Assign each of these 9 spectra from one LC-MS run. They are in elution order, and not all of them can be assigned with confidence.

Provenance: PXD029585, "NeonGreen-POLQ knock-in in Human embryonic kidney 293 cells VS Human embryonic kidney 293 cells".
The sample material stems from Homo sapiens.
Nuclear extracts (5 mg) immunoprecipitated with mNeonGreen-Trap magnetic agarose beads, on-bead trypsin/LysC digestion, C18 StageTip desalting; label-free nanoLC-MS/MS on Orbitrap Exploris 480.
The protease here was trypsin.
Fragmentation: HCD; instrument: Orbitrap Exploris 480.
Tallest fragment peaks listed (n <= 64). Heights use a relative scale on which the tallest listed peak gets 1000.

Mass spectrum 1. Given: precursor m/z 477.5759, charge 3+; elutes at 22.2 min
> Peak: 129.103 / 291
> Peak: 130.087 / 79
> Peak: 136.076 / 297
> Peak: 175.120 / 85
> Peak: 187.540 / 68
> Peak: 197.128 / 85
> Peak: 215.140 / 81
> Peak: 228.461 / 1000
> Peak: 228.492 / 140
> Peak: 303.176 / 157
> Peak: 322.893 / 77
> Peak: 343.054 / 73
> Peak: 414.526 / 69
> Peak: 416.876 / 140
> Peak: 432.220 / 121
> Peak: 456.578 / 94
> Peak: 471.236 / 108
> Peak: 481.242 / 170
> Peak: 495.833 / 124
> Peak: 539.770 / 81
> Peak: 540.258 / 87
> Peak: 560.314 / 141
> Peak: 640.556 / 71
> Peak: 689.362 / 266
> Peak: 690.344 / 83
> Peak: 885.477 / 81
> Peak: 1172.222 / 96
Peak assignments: 175.12 y1 +R, 303.18 y2 +Q, 432.22 y3 +E, 560.31 y4 +K, 689.36 y5 +E, 539.77 y8 2+ +EM[Oxidation]I, 481.24 b4, 885.48 y7-CH4SO, 471.24 prec-H2O 3+
Top candidate: HTIEM[Oxidation]IEKEQR isolated at M+1
Probability correct: 99%
PTMs: oxidation on M5; Intensity explained: 29%; Source protein: PHD finger protein 3 (PHF3, Q92576); Measured neutral mass: 1429.706 Da (M+1 peak)

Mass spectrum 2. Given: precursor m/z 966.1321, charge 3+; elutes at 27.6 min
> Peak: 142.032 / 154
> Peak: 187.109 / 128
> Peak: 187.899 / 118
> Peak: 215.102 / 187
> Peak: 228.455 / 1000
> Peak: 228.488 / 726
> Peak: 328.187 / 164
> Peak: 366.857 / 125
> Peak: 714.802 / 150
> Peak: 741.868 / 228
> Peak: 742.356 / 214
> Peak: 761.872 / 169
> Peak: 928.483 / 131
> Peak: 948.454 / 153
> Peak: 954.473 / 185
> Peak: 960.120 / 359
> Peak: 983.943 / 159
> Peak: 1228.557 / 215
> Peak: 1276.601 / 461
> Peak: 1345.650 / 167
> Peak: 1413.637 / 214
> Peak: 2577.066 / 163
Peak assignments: 1345.65 y12, 741.87 y13 2+ +H, 215.10 b2 +DV, 328.19 b3 +L, 1276.60 b12, 1413.64 b13 +H, 983.94 b18 2+, 928.48 b9-NH3, 187.11 a2, 960.12 prec-NH3 3+
Top candidate: DVLLSSSSRTDDHHGTEEPKQDTNVK isolated at M+1
Probability correct: 60%
Measured neutral mass: 2895.374 Da (M+1 peak)

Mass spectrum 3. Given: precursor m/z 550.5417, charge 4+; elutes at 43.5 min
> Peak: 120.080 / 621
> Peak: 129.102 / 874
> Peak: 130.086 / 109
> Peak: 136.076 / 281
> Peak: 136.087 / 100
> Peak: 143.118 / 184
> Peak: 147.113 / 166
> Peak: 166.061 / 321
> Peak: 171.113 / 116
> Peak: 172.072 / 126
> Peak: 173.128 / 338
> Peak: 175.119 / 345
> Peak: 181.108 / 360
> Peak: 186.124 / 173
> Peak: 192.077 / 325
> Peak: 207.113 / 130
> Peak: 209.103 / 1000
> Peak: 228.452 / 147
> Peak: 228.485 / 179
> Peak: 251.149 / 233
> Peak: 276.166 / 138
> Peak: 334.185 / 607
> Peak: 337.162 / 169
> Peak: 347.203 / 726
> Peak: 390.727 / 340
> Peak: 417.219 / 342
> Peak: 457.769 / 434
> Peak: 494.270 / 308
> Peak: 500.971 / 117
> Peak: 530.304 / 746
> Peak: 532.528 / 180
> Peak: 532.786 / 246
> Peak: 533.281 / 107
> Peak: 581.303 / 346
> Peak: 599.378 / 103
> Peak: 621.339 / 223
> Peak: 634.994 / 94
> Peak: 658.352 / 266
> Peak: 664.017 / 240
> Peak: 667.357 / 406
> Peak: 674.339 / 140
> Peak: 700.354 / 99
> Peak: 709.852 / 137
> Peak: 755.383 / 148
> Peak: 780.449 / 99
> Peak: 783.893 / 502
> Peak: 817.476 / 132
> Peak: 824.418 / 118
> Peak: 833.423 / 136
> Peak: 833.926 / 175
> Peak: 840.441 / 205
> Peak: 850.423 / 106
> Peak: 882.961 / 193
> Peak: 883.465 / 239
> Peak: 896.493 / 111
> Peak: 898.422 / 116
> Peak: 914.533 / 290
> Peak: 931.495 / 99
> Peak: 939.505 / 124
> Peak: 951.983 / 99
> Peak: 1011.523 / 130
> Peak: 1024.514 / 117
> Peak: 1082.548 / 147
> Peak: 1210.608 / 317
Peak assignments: 175.12 y1 +R, 417.22 y3 +QN, 530.30 y4 +L, 667.36 y5 +H, 334.19 y5 2+, 780.45 y6 +L, 390.73 y6 2+, 1024.51 y8 +ED, 931.50 y16 2+, 621.34 y16 3+, 664.02 y17 3+ +Q, 532.53 y18 4+ +H, 209.10 b2 +AH, 337.16 b3 +Q, 709.85 b13 2+, 882.96 b16-NH3 2+, 181.11 a2, 883.47 b16-NH3 2+ iso1
Top candidate: AHQALPRDSVVEDLHLQNR isolated at M+1
Probability correct: 90%
PTMs: none; Intensity explained: 36%; Source protein: Centrosomal protein of 290 kDa (CEP290, O15078); Measured neutral mass: 2198.138 Da (M+1 peak)

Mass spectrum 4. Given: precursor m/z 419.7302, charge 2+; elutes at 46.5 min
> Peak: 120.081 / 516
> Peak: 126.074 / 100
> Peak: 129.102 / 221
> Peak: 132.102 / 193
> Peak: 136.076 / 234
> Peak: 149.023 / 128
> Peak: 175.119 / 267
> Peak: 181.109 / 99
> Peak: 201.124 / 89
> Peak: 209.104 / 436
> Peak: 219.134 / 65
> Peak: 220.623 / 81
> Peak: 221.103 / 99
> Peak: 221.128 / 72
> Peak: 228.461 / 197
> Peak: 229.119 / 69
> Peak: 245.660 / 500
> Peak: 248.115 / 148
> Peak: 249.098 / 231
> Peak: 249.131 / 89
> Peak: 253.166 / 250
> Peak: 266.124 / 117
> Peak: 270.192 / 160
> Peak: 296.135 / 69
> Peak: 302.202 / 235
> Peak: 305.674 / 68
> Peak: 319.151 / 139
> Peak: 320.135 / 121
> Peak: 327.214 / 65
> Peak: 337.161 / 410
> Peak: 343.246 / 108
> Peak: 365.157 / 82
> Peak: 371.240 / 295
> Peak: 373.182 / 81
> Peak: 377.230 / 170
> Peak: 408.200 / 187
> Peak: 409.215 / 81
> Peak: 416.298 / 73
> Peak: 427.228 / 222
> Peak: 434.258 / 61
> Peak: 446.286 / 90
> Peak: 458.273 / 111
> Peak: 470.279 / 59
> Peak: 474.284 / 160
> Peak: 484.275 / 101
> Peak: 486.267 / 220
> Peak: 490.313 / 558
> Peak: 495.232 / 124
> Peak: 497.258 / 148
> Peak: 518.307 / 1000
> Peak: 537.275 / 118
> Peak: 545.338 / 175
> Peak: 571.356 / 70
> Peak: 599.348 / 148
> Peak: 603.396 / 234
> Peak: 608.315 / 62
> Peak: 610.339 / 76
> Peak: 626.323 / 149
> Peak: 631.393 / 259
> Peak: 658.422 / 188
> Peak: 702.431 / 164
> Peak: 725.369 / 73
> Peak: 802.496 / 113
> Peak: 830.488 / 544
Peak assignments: 175.12 y1 +R, 220.62 y4 2+ +HAG, 497.26 y5 +G, 249.13 y5 2+, 610.34 y6 +L, 305.67 y6 2+, 725.37 y7 +D, 229.12 b2 +LD, 201.12 a2
Top candidate: LDLGHAGR
Probability correct: 70%
Measured neutral mass: 837.446 Da

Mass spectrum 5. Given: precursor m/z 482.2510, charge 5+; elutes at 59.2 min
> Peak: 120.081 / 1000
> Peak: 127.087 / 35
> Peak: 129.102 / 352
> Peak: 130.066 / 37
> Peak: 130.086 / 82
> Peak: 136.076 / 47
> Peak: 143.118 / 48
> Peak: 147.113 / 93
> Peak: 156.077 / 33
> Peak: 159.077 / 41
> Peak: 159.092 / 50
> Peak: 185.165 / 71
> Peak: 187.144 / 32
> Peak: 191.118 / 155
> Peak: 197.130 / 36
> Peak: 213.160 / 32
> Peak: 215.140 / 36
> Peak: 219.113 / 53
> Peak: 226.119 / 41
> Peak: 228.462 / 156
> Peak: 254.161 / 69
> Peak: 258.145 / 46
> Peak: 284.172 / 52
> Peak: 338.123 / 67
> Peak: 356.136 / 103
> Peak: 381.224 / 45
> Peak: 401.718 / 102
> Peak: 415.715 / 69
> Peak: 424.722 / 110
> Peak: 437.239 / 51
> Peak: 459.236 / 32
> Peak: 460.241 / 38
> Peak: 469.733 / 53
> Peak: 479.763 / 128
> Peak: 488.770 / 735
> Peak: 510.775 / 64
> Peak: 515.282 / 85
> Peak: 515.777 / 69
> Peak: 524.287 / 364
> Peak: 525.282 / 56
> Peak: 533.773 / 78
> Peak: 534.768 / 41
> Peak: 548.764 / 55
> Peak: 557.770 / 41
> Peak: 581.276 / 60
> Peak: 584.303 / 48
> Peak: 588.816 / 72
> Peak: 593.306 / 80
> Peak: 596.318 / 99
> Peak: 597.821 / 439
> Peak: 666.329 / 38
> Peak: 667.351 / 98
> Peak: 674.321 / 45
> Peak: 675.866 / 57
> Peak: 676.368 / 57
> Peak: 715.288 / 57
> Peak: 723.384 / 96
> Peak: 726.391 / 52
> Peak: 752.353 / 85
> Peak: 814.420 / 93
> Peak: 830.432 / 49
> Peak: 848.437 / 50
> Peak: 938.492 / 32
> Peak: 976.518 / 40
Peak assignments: 147.11 y1 +K, 284.17 y2 +H, 381.22 y3 +P, 191.12 y3 2+, 723.38 y7, 488.77 y9 2+ +PR, 524.29 y10 2+ +A, 597.82 y11 2+ +F, 675.87 y13 2+ +GV, 726.39 y14 2+ +T, 356.14 b2 +HW[Dioxidation], 715.29 b5 +MLD, 557.77 b9 2+, 129.10 y1-H2O, 130.09 y1-NH3, 479.76 y9-H2O 2+, 515.28 y10-H2O 2+, 515.78 y10-NH3 2+, 588.82 y11-H2O 2+, 667.35 y13-NH3 2+, 338.12 b2-H2O, 469.73 b7-H2O 2+, 548.76 b9-H2O 2+, 159.08 TG internal, 187.14 LT-CO internal, 197.13 LT-H2O internal, 215.14 LT internal, 219.11 FA internal, 254.16 PR internal, 258.15 TGV internal, 596.32 PRPSTG internal, 120.08 F immonium, 159.09 W immonium, 676.37 y13 2+ iso1
Top candidate: HW[Dioxidation]MLDKLTGVFAPRPSTGPHK
Probability correct: 85%
PTMs: dioxidation on W2; Intensity explained: 73%; Measured neutral mass: 2406.219 Da

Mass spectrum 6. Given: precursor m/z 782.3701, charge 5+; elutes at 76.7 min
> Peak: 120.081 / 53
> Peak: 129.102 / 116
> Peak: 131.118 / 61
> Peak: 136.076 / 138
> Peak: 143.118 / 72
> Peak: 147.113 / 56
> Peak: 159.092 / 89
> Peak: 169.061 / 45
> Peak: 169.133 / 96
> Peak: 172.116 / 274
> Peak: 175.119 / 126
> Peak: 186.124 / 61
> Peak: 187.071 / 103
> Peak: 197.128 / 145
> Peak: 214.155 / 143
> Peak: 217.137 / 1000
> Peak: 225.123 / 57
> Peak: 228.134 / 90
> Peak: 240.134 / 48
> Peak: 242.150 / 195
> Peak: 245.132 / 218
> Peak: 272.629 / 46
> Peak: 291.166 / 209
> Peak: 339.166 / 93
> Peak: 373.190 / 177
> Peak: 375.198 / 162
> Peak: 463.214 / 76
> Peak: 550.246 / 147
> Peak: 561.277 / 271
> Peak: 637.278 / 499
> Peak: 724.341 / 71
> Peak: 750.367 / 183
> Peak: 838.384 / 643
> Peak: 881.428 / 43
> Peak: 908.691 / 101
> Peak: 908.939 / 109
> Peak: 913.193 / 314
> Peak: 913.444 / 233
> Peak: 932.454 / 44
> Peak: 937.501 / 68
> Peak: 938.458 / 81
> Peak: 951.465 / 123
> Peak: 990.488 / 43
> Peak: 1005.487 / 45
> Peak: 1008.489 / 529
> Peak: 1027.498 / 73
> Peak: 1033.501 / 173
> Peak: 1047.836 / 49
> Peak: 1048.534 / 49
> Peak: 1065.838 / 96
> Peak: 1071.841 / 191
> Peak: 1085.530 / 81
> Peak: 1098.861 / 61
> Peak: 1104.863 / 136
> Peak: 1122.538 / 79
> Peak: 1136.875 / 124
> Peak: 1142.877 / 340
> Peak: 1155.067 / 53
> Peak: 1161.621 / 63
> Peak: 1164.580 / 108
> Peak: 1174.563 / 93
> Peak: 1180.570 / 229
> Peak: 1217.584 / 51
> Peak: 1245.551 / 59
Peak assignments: 175.12 y1 +R, 1005.49 y16 2+, 1155.07 y19 2+ +VAE, 1085.53 b28 3+, 225.12 b2-H2O, 120.08 F immonium
Top candidate: LEKEEEEDDGDLPVVAEFVDERPEEVKQMEAFR isolated at M+1
Probability correct: 45%
Measured neutral mass: 3906.814 Da (M+1 peak)

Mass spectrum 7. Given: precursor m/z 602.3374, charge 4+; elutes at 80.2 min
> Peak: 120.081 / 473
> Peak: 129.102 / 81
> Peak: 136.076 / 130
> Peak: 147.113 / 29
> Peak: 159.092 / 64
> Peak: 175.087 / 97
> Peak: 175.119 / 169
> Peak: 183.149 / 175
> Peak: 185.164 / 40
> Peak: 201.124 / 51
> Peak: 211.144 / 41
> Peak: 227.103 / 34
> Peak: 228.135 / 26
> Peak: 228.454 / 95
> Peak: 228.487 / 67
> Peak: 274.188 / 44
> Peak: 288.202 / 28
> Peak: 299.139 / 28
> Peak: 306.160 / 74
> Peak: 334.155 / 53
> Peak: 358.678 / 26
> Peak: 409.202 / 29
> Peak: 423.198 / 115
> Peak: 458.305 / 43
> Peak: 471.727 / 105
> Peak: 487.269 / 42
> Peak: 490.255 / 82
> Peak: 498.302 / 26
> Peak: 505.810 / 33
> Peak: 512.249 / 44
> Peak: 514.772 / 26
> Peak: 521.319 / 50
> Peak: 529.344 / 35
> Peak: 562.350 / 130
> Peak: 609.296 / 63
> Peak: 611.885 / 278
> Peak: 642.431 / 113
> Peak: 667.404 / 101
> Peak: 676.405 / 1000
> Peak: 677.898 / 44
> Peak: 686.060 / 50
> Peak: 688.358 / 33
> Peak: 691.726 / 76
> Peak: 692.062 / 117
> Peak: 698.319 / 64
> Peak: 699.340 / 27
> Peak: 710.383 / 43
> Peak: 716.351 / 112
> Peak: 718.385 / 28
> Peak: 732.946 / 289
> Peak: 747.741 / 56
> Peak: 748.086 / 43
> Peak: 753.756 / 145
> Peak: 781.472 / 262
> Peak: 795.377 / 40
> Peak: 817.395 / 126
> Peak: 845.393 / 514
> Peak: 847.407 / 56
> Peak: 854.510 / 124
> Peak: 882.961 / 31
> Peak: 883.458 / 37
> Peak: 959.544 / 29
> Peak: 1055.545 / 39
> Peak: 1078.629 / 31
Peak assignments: 175.12 y1 +R, 274.19 y2 +V, 458.31 y4 +AL, 529.34 y5 +A, 642.43 y6 +I, 854.51 y8 +PD, 505.81 y9 2+ +R, 562.35 y10 2+ +I, 611.89 y11 2+ +V, 676.41 y12 2+ +E, 732.95 y13 2+ +I, 781.47 y14 2+ +P, 521.32 y14 3+, 691.73 y18 3+, 753.76 y19 3+ +W, 334.16 b2 +FW, 716.35 b5 +K[Formyl]PE, 358.68 b5 2+, 845.39 b6 +E, 423.20 b6 2+, 471.73 b7 2+ +P, 882.96 b14 2+, 667.40 y12-H2O 2+, 698.32 b5-H2O, 306.16 a2, 183.15 PI-CO internal, 211.14 PI internal, 227.10 PE internal, 498.30 EVIR internal, 120.08 F immonium, 159.09 W immonium, 692.06 y18 3+ iso1, 883.46 b14 2+ iso1
Top candidate: FWK[Formyl]PEEPIEVIRPDIAALVR
Probability correct: 30%
Measured neutral mass: 2405.320 Da

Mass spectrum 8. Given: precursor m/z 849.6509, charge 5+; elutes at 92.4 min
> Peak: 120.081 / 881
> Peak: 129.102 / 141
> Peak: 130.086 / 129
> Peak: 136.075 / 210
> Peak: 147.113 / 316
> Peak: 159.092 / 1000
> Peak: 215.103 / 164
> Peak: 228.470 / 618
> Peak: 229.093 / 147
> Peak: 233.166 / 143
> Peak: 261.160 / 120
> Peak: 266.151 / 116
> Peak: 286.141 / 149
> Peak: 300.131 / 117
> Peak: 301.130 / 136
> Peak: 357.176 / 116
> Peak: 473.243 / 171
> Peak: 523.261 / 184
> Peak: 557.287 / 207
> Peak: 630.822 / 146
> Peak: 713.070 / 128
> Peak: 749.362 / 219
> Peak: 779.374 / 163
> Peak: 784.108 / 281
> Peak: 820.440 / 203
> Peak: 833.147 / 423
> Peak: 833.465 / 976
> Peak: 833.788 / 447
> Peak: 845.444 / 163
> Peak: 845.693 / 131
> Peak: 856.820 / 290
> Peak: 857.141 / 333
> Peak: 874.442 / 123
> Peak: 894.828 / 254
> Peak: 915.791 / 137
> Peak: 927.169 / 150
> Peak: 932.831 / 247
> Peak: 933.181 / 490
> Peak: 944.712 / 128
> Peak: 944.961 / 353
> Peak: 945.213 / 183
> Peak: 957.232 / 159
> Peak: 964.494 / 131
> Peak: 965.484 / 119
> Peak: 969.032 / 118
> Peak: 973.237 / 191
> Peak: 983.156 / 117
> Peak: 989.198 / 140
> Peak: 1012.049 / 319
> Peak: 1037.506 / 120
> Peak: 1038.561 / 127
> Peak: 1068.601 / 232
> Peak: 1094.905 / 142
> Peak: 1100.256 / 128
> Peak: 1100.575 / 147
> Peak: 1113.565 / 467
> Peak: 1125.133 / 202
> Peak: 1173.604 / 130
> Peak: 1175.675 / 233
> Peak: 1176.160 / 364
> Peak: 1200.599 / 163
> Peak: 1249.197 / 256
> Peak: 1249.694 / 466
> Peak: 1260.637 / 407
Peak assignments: 147.11 y1 +K, 1012.05 y18 2+, 1068.60 y19 2+ +L, 1125.13 y20 2+ +L, 1175.68 y21 2+ +T, 784.11 y21 3+, 1249.20 y22 2+ +F, 833.15 y22 3+, 856.82 y23 3+ +A, 894.83 y24 3+ +N, 932.83 y25 3+ +N, 523.26 b5, 749.36 b7 +PE, 473.24 b9 2+ +VP, 1113.57 b11 +PA, 557.29 b11 2+, 1260.64 b12 +F, 630.82 b12 2+, 129.10 y1-H2O, 130.09 y1-NH3, 357.18 y6-NH3 2+, 229.09 NN internal, 266.15 PPA internal, 300.13 NNA internal, 301.13 WN internal, 120.08 F immonium, 136.08 Y immonium, 159.09 W immonium, 1249.69 y22 2+ iso1
Top candidate: VTGQHPEVPPAFWNNAFTLLSAVSLPRREPTVSSFYVK isolated at M+2
Probability correct: 90%
PTMs: none; Intensity explained: 52%; Source protein: Nucleolar complex protein 4 homolog (NOC4L, Q9BVI4); Measured neutral mass: 4243.218 Da (M+2 peak)

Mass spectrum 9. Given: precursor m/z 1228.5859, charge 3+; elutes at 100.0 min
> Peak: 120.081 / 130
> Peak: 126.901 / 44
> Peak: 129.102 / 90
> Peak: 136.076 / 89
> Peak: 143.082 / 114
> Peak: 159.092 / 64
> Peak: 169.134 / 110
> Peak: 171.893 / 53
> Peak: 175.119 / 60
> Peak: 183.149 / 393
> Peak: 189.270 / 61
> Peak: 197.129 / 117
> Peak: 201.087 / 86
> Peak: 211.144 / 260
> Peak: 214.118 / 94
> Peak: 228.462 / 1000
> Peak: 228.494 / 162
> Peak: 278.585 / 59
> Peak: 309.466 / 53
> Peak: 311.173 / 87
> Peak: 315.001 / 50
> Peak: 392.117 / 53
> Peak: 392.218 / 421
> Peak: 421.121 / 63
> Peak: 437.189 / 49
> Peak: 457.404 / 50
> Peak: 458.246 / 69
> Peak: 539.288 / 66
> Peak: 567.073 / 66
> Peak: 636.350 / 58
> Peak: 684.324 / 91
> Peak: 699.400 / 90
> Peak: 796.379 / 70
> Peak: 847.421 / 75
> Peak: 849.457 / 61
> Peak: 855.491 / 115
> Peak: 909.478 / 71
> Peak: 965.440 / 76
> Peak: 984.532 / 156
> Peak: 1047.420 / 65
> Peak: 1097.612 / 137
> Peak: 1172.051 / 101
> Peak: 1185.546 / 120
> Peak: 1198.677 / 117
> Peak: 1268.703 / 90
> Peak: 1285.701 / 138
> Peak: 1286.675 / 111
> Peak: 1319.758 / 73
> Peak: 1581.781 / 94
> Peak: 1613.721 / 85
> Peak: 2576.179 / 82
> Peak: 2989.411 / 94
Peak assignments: 392.22 y3 +PIY, 539.29 y4 +F, 849.46 y7 +PVN, 699.40 b6, 855.49 b8 +GV, 984.53 b9 +E, 1097.61 b10 +L, 1198.68 b11 +T, 1285.70 b12 +S, 1172.05 b22-NH3 2+, 311.17 PVN internal, 120.08 F immonium, 136.08 Y immonium
Top candidate: KLSEQLGVELTSPVAASEEFEDEEESPVNFPIY isolated at M+1
Probability correct: 65%
Other candidates: KLSEQLGVELTSPVAASEEFEDEEESPVN[Deamidated]FPIY (25%)
Source protein: Centrosomal protein of 290 kDa (CEP290, O15078); Measured neutral mass: 3682.736 Da (M+1 peak)